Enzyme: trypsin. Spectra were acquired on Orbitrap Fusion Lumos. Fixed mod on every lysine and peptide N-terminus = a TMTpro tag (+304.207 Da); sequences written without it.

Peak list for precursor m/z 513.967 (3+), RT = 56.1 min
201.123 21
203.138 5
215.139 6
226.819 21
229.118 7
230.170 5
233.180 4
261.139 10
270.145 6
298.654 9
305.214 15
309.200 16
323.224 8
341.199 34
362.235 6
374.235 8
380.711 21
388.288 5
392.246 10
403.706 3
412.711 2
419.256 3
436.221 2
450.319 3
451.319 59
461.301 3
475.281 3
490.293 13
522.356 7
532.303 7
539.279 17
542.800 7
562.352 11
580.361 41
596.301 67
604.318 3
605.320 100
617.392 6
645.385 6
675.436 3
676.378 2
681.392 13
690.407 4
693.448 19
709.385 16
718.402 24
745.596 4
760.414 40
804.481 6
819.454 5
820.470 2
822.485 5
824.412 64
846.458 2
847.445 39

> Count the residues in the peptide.
It contains 8 residues.

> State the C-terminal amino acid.
Residue: lysine (K).

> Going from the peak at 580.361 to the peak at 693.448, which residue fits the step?
The peaks are 113.087 apart, matching leucine or isoleucine (L/I) with residue mass 113.084.

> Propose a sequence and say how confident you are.
GQDLELEK
Chance of being right: 99%

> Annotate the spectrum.
ion	m/z
intact tag	305.214
b1+	362.235
y1+	451.319
b2+	490.293
y2-H2O+	562.352
y2+	580.361
b3+	605.320
y3-H2O+	675.436
a4+	690.407
y3+	693.448
b4+	718.402
y4-H2O+	804.481
a5+	819.454
y4+	822.485
b5+	847.445

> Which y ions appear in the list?
y1, y2, y3 and y4.

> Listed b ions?
b1, b2, b3, b4 and b5.

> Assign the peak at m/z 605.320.
m/z: 605.320 | Ion: b3+ | Description: the first 3 residues (GQD), charge 1+

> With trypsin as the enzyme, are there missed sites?
No site was missed.